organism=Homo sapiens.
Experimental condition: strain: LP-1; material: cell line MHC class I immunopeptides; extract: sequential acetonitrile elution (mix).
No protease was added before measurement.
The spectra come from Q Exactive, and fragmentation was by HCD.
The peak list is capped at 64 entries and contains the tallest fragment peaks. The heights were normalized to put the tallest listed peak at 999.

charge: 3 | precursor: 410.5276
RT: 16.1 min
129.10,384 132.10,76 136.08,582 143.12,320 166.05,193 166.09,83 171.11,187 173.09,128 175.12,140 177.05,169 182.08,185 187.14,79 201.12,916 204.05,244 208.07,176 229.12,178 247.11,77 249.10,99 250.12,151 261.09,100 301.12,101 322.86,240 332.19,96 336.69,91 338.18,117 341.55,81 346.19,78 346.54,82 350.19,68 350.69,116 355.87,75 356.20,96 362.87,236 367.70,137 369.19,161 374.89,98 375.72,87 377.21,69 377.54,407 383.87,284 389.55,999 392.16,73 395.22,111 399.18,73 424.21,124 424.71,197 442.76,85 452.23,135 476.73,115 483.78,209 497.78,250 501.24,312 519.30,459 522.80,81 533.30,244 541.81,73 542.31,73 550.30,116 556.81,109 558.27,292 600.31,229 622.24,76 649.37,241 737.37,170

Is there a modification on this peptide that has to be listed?
Negative.

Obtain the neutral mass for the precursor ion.
Subtract 1.00728 from the m/z and multiply the result by 3: 1228.561 Da.

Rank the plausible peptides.
NYSQHVYYR (prob. 0.99)

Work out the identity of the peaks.
immonium Y 136.08 | y1 175.12 | a2 250.12 | b2-NH3 261.09 | y2 338.18 | y5^2 369.19 | y6-NH3^2 424.71 | y7^2 476.73 | y3 501.24 | y4 600.31 | y5 737.37

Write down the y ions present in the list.
y1, y2, y3, y4, y5 and y7.

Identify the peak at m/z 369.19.
At m/z 369.19 the ion is y5^2, which denotes the last 5 residues (HVYYR), charge 2+.

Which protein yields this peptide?
Zinc finger protein Rlf (RLF, Q13129), residues 1460 to 1468.